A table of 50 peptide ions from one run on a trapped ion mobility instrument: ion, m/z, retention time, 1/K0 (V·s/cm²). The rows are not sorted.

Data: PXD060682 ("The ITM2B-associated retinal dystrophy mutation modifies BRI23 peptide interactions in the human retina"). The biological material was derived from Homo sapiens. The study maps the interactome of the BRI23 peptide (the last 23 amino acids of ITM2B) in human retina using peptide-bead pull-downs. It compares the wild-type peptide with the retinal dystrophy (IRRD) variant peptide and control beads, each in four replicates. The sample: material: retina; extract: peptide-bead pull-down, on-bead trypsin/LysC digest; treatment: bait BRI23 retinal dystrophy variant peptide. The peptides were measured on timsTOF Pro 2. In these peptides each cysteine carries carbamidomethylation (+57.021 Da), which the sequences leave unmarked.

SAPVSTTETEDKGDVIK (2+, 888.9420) RT 11.8 min; 1/K0 = 1.169
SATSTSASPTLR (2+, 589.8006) RT 9.1 min; 1/K0 = 0.866
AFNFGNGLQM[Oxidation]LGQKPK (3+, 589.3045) RT 34.3 min; 1/K0 = 0.865
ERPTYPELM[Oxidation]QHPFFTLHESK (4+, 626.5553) RT 32.2 min; 1/K0 = 0.909
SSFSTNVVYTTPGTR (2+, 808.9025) RT 22.4 min; 1/K0 = 1.071
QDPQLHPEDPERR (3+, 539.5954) RT 9.1 min; 1/K0 = 0.804
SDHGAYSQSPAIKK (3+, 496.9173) RT 6.9 min; 1/K0 = 0.768
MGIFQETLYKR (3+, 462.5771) RT 28.3 min; 1/K0 = 0.770
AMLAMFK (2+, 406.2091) RT 29.5 min; 1/K0 = 0.755
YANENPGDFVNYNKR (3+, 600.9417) RT 19.2 min; 1/K0 = 0.897
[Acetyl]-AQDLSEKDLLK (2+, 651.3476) RT 26.1 min; 1/K0 = 1.003
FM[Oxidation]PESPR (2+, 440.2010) RT 12.4 min; 1/K0 = 0.839
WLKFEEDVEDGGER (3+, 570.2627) RT 26.3 min; 1/K0 = 0.850
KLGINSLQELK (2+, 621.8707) RT 24.1 min; 1/K0 = 0.979
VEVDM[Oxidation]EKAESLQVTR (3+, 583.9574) RT 22.7 min; 1/K0 = 0.840
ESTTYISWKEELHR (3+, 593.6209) RT 23.0 min; 1/K0 = 0.850
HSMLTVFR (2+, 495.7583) RT 21.9 min; 1/K0 = 0.869
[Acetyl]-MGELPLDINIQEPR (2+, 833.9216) RT 42.2 min; 1/K0 = 1.168
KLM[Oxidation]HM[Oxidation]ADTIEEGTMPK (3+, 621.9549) RT 19.8 min; 1/K0 = 0.874
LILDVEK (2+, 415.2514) RT 22.2 min; 1/K0 = 0.793
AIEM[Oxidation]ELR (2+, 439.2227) RT 19.8 min; 1/K0 = 0.779
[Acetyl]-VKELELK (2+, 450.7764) RT 13.2 min; 1/K0 = 0.837
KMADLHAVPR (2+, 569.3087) RT 10.7 min; 1/K0 = 0.901
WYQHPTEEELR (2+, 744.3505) RT 15.2 min; 1/K0 = 1.012
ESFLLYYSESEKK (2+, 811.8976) RT 30.1 min; 1/K0 = 1.110
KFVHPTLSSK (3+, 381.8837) RT 9.5 min; 1/K0 = 0.769
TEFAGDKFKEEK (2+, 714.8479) RT 10.4 min; 1/K0 = 1.020
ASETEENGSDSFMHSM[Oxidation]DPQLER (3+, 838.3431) RT 26.7 min; 1/K0 = 0.945
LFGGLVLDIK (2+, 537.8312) RT 39.9 min; 1/K0 = 0.874
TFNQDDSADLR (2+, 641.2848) RT 12.9 min; 1/K0 = 0.934
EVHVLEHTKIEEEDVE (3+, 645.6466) RT 17.2 min; 1/K0 = 0.871
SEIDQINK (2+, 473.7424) RT 10.3 min; 1/K0 = 0.805
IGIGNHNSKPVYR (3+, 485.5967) RT 9.5 min; 1/K0 = 0.785
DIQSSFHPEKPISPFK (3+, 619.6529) RT 25.5 min; 1/K0 = 0.861
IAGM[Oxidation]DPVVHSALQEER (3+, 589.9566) RT 24.4 min; 1/K0 = 0.852
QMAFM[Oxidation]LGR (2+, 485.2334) RT 29.3 min; 1/K0 = 0.824
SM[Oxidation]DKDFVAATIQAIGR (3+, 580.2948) RT 35.2 min; 1/K0 = 0.892
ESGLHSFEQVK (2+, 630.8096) RT 14.6 min; 1/K0 = 0.957
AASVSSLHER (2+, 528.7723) RT 7.4 min; 1/K0 = 0.880
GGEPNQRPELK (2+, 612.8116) RT 7.6 min; 1/K0 = 0.880
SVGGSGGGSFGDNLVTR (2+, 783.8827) RT 21.0 min; 1/K0 = 1.038
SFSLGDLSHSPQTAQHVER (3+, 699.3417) RT 23.7 min; 1/K0 = 0.962
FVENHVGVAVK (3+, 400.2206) RT 13.2 min; 1/K0 = 0.779
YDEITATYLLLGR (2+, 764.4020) RT 41.0 min; 1/K0 = 1.057
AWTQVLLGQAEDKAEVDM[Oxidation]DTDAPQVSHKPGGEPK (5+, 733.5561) RT 33.3 min; 1/K0 = 1.005
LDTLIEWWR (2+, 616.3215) RT 41.2 min; 1/K0 = 0.916
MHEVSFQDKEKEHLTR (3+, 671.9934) RT 10.3 min; 1/K0 = 0.915
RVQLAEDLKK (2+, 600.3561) RT 10.6 min; 1/K0 = 0.933
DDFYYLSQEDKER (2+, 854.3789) RT 23.5 min; 1/K0 = 1.122
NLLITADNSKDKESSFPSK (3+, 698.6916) RT 18.9 min; 1/K0 = 0.965